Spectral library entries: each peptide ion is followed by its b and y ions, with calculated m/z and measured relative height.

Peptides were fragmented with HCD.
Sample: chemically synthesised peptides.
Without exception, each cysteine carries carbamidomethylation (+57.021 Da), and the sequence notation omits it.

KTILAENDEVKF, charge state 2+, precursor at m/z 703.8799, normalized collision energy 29
pk 166.086 7 y1;
pk 230.150 21 b2;
pk 294.181 100 y2;
pk 343.234 19 b3;
pk 393.250 22 y3;
pk 443.237 3 b8^2;
pk 456.318 23 b4;
pk 507.759 5 b9^2;
pk 522.292 11 y4;
pk 527.355 19 b5;
pk 557.293 2 b10^2;
pk 621.340 6 b11^2;
pk 637.319 5 y5;
pk 656.398 11 b6;
pk 751.362 15 y6;
pk 770.441 5 b7;
pk 880.405 21 y7;
pk 885.468 22 b8;
pk 951.442 54 y8;
pk 1014.510 56 b9;
pk 1064.526 41 y9;
pk 1113.579 84 b10;
pk 1177.610 31 y10;
pk 1241.674 2 b11;
pk 1278.658 28 y11

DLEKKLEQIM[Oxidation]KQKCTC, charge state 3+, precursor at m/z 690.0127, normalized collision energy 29
pk 179.048 100 y1;
pk 229.118 41 b2;
pk 280.096 34 y2;
pk 358.161 14 b3;
pk 412.691 5 y6^2;
pk 428.742 2 b7^2;
pk 440.127 16 y3;
pk 486.209 11 y7^2;
pk 492.772 6 b8^2;
pk 542.751 9 y8^2;
pk 549.314 8 b9^2;
pk 568.222 14 y4;
pk 606.780 8 y9^2;
pk 622.831 6 b10^2;
pk 686.879 9 b11^2;
pk 727.435 8 b6;
pk 727.844 14 y11^2;
pk 750.908 10 b12^2;
pk 791.891 30 y12^2;
pk 814.956 8 b13^2;
pk 824.375 22 y6;
pk 855.939 24 y13^2;
pk 894.971 7 b14^2;
pk 920.460 22 y14^2;
pk 945.495 15 b15^2;
pk 971.411 12 y7;
pk 984.536 7 b8;
pk 1084.495 3 y8;
pk 1097.620 5 b9

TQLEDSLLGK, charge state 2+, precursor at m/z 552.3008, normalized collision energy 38
pk 147.113 48 y1;
pk 204.134 63 y2;
pk 230.114 100 b2;
pk 317.218 64 y3;
pk 430.302 11 y4;
pk 517.334 20 y5;
pk 632.361 27 y6;
pk 761.404 33 y7;
pk 874.488 58 y8

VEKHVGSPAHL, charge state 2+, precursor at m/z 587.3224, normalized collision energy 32
pk 229.118 17 b2;
pk 269.161 96 y2;
pk 409.219 78 y8^2;
pk 437.251 43 y4;
pk 473.267 49 y9^2;
pk 494.272 22 b4;
pk 521.775 65 b10^2;
pk 524.283 11 y5;
pk 537.788 22 y10^2;
pk 581.304 100 y6;
pk 593.341 58 b5;
pk 680.373 83 y7;
pk 817.432 91 y8;
pk 905.484 53 b9;
pk 945.526 19 y9